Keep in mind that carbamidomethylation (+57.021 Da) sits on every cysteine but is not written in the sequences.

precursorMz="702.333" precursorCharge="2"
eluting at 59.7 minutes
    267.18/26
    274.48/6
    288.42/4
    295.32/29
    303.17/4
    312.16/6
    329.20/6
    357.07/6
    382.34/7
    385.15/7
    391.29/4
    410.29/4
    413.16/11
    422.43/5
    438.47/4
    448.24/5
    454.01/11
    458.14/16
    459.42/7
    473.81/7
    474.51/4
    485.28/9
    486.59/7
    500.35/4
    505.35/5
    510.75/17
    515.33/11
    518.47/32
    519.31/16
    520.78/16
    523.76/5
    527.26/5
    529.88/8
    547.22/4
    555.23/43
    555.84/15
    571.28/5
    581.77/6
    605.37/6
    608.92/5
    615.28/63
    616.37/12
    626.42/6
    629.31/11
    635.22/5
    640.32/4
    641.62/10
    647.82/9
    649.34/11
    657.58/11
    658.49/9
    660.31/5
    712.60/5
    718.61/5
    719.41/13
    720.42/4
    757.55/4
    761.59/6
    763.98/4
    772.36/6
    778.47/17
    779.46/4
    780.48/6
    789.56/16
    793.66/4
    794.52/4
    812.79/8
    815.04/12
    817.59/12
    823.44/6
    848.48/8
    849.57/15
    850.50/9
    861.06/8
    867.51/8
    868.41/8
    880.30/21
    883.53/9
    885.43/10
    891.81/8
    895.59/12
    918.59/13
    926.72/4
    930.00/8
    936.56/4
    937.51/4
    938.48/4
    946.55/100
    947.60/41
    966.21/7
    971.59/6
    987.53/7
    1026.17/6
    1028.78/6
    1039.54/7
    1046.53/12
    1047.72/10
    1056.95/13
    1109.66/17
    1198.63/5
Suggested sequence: FFYPAYPDEVR
Est. probability: 99%
Modifications: none
Chemical formula: C69H90N14O18
Calculated mass: 1402.6558 Da
Intensity explained: 42%
Backbone bonds with an ion: 7 of 10
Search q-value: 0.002
Measured neutral mass: 1402.651 Da
Termini: one end was not made by the enzyme
Residues the ladder does not order: D8-E9, V10-R11
Ion assignments: 946.55 (y8) | 615.28 (y5) | 555.23 (b4) | 947.60 (y8+i) | 518.47 (y4) | 295.32 (b2) | 267.18 (a2) | 778.47 (y6) | 1109.66 (y9) | 789.56 (b6) | 458.14 (b3) | 849.57 (y7) | 616.37 (y5+i) | 850.50 (y7+i) | 274.48 (y2) | 626.42 (b5) | 500.35 (y4-18) | 779.46 (y6+i)

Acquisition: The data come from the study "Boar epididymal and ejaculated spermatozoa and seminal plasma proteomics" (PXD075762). organism=Sus scrofa domesticus. The study characterises the proteomes of boar epididymal spermatozoa, ejaculated spermatozoa and seminal plasma to identify seminal plasma proteins bound to ejaculated sperm. Pooled samples from several boars were separated by SDS-PAGE into 20 gel bands each, and each band was analysed by nanoLC-MS/MS, in technical triplicate for the sperm samples. The sample: strain: Pietrain; material: epididymal spermatozoa; health: mature fertile; fraction: gel band 16; extract: SDS extraction, SDS-PAGE in-gel tryptic digest. The peptides result from digestion with trypsin. Which instrument and fragmentation? LTQ Orbitrap Velos and CID. Fragment m/z values are accurate only to about 0.5.